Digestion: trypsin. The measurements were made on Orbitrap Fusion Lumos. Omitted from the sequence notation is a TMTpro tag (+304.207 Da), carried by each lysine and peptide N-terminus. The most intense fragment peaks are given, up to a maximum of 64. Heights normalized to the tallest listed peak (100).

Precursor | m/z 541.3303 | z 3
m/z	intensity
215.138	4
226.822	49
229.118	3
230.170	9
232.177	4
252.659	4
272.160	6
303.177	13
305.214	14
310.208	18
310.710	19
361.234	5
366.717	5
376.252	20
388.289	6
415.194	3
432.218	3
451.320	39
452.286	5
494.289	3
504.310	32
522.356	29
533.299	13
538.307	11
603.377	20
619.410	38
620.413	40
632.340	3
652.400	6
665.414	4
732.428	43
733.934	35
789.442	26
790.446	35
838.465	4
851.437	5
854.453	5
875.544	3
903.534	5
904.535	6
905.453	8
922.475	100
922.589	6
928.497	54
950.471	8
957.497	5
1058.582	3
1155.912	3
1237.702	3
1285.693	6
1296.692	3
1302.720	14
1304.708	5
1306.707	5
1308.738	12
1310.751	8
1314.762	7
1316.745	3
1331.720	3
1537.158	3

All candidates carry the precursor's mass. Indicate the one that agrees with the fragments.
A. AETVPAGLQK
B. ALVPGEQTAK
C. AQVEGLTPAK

(C)

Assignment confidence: near certain
Matched peaks: 451.320 = y1 | 522.356 = y2 | 619.410 = y3 | 310.208 = y3²⁺ | 376.252 = b1 | 504.310 = b2 | 603.377 = b3 | 732.428 = b4 | 789.442 = b5 | 272.160 = int(GLT) | 305.214 = whole tag